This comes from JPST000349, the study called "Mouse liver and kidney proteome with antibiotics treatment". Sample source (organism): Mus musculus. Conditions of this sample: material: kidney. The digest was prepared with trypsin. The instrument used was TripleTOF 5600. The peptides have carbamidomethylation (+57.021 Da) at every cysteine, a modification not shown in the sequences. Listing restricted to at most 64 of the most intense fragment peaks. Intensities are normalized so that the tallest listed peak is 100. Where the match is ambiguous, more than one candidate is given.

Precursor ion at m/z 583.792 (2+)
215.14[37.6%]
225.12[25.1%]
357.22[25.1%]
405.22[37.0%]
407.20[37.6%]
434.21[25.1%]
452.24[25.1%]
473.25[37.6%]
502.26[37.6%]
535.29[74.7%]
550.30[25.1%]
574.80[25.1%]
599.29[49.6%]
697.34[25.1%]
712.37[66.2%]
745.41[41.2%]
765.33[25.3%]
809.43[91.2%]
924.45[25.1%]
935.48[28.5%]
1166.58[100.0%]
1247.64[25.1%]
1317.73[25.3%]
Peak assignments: 215.14 is a2 | 225.12 is b2-H2O | 405.22 is y7^2+ | 434.21 is y4-H2O | 535.29 is y5-CH4SO | 550.30 is b5-H2O | 599.29 is y5 | 697.34 is b6-H2O | 712.37 is y6 | 809.43 is y7 | 924.45 is y8 | 1166.58 is precursor
Interpretation: EIDPIFGTM(ox)K
Estimated confidence: 90%
Runners-up: n/a
Mods: oxidation on M9; Elemental formula: C52H83N11O17S; Matched intensity: 64%; Bonds covered: 4 of 9; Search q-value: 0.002; Taxon: Mus musculus; Neutral mass: 1165.569 Da; Stretches of unproven order: E1-I2, F6-K10